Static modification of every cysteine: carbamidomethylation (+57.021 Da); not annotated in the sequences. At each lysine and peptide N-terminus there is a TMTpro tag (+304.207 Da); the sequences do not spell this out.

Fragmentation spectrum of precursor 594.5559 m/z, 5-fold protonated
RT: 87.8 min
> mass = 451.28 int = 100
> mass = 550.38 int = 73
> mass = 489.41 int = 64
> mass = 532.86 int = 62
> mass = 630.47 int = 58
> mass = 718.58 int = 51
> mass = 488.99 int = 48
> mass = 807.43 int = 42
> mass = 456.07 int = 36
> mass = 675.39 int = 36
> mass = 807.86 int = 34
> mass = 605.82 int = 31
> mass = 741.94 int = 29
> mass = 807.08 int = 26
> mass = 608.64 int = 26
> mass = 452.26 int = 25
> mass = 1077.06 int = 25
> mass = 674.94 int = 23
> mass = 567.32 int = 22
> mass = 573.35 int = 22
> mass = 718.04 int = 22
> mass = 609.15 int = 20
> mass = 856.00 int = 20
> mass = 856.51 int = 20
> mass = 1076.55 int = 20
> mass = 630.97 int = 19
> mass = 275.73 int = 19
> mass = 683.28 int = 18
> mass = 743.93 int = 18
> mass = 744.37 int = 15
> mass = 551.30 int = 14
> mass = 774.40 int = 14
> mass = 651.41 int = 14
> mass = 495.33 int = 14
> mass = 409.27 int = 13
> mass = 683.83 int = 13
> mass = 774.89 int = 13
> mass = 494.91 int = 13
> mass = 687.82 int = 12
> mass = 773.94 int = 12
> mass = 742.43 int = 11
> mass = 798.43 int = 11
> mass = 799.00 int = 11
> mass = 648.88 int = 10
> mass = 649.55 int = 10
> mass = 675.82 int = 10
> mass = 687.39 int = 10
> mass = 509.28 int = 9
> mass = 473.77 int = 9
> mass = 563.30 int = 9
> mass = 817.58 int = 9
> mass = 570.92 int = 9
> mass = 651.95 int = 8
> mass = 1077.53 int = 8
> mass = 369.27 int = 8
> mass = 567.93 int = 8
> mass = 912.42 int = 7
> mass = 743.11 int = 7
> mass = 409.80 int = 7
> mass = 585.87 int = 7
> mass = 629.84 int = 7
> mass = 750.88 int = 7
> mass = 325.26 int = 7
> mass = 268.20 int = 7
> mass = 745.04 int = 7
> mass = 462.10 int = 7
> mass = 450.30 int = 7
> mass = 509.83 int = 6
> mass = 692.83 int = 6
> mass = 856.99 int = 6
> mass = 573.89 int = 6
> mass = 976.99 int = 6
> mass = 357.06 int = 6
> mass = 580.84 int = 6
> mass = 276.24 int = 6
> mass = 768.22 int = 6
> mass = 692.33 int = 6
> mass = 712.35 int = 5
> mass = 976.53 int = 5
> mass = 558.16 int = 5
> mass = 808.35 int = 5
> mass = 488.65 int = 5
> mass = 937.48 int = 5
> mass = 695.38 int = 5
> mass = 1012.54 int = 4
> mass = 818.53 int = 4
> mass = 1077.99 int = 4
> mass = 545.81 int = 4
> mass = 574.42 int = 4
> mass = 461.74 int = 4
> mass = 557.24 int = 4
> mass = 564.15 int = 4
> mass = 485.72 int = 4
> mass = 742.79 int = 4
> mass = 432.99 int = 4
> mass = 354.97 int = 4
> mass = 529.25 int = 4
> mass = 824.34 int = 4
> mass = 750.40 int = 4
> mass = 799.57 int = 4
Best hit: KPEGIYSVIDLQAEPAVVK
P(correct): 99%
Elemental formula: C118[13C]21H229N25[15N]6O38; Theoretical neutral mass: 2967.7466 Da; Precursor mass error: -1.2 ppm; Cleavages seen: 11 of 18; Measured neutral mass: 2967.743 Da; Residues whose order the peaks leave open: K1-I5, S7-V8, A13-E14, P15-A16
Fragment assignments: 451.28: y1, 550.38: y2, 741.94: b8++, 452.26: y1 iso1, 1077.06: b14++, 567.32: b5++, 573.35: y8++, 856.00: b10++, 275.73: y2++, 743.93: y11++, 551.30: y2 iso1, 687.82: y10++, 798.43: b9++, 648.88: b6++, 649.55: y3, 509.28: y7++, 817.58: y5, 629.84: y9++, 976.53: b12++, 818.53: y5 iso1

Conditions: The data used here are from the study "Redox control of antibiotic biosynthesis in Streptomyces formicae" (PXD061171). Derived from Streptomyces formicae. Sample conditions: material: whole-cell biomass; medium: SFM agar; time: 5 days growth. Proteins were digested with trypsin. How were the spectra acquired? On Orbitrap Eclipse, using CID. MS2 resolution: low (0.5 m/z tolerance).